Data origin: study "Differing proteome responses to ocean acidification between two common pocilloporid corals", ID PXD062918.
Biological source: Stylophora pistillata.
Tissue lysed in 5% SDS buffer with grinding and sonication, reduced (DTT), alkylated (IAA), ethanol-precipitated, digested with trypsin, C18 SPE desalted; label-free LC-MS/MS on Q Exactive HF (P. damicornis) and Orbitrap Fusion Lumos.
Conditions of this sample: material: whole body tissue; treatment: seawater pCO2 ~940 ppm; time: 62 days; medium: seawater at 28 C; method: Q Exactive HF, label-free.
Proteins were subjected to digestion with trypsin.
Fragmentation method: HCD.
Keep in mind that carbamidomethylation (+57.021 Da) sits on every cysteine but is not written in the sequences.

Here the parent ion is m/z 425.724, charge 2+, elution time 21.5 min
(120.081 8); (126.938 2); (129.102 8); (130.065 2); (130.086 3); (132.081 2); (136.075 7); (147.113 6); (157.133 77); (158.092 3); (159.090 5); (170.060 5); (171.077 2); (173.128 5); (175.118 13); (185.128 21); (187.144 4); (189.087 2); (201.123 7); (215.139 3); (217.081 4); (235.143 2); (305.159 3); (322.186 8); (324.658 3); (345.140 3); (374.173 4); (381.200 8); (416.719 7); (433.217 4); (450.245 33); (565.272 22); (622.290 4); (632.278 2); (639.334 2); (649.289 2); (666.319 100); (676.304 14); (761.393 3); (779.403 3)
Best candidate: ALTDQFR
ID confidence: 99%
Formula: C37H59N11O12 | Calculated mass: 849.4345 Da | Intensity explained: 80% | Backbone bonds with an ion: 6 of 6 | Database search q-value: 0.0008 | Source protein: Sorcin (SRI, A0A2B4SGE7) | Taxon: Stylophora pistillata | Observed mass: 849.433 Da
Peaks accounted for: [(120.081, "imm F"), (157.133, "a2+"), (158.092, "y1-NH3+"), (175.118, "y1+"), (185.128, "b2+"), (187.144, "internal LT-CO"), (189.087, "internal TD-CO"), (215.139, "internal LT"), (217.081, "internal TD"), (305.159, "y2-NH3+"), (322.186, "y2+"), (324.658, "y5-H2O++"), (345.140, "internal TDQ"), (381.200, "y6-H2O++"), (416.719, "parent-H2O++"), (433.217, "y3-NH3+"), (450.245, "y3+"), (565.272, "y4+"), (649.289, "y5-NH3+"), (666.319, "y5+"), (761.393, "y6-H2O+"), (779.403, "y6+")]